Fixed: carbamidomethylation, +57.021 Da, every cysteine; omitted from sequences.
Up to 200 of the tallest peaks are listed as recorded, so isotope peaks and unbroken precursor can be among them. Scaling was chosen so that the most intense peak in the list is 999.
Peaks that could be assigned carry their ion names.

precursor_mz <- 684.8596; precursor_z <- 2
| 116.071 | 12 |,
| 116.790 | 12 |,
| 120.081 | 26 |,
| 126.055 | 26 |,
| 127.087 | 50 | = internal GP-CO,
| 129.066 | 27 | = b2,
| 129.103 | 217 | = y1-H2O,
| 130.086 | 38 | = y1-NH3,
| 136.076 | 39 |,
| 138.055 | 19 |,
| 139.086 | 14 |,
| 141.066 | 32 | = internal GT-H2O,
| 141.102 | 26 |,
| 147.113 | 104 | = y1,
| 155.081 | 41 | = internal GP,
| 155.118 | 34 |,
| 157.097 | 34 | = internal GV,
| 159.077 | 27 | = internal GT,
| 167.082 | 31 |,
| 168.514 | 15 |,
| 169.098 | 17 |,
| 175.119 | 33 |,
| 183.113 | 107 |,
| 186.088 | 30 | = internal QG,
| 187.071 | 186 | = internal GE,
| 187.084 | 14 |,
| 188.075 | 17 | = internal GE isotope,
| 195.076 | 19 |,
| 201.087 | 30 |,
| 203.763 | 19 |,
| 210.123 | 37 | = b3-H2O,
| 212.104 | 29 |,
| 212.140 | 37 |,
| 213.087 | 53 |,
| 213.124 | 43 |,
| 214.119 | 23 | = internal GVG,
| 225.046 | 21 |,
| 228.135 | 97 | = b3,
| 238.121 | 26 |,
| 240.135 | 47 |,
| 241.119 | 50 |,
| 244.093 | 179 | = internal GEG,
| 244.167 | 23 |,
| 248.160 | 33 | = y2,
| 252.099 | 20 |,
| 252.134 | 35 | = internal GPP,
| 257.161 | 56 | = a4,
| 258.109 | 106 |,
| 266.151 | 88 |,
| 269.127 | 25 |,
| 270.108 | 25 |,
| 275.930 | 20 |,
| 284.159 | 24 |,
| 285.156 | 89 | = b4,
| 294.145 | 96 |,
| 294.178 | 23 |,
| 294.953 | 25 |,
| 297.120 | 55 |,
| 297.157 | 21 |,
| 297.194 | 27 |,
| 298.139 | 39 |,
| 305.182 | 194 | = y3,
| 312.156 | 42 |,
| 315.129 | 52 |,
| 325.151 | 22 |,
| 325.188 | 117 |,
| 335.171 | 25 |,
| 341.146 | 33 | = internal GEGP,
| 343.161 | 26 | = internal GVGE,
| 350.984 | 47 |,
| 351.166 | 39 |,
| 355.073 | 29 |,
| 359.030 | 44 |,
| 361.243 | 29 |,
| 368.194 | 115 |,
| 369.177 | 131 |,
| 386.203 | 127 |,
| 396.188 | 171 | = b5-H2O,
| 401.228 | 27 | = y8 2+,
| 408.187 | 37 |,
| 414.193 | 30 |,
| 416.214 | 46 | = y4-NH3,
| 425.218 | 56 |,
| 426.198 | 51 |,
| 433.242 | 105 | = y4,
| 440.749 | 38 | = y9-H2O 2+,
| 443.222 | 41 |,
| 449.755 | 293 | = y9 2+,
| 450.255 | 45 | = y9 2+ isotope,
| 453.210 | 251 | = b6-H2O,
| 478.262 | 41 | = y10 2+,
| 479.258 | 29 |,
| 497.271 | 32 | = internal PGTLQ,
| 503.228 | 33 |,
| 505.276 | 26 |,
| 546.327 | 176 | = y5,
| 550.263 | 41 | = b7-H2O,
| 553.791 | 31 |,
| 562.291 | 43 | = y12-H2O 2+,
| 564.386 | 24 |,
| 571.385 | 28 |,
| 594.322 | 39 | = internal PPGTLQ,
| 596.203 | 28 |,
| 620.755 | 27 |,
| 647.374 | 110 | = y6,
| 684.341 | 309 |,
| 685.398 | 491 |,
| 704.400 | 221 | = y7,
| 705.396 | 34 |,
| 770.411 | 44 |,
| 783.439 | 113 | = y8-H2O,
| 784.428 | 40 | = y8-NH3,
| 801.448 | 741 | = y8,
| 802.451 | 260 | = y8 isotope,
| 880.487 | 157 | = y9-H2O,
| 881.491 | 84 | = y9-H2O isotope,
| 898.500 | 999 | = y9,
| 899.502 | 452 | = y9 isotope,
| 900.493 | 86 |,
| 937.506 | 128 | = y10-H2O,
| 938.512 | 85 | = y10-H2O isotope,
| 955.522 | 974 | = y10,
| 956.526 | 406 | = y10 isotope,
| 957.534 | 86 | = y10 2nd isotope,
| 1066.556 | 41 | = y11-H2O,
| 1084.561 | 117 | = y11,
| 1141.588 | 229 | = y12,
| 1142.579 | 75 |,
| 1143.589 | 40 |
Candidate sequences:
- AGVGEGPPGTLQGTK - near certain
Modifications: none
Elemental formula: C58H97N17O21
Precursor mass error: +0.1 ppm
Matched intensity: 69%
Backbone bonds with an ion: 13 of 14
Protein match: FAD-dependent oxidoreductase domain-containing protein 1 (FOXRED1, Q96CU9)
Neutral mass: 1367.705 Da

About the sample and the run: The analysed material came from Homo sapiens. MS2 fragmentation method: HCD.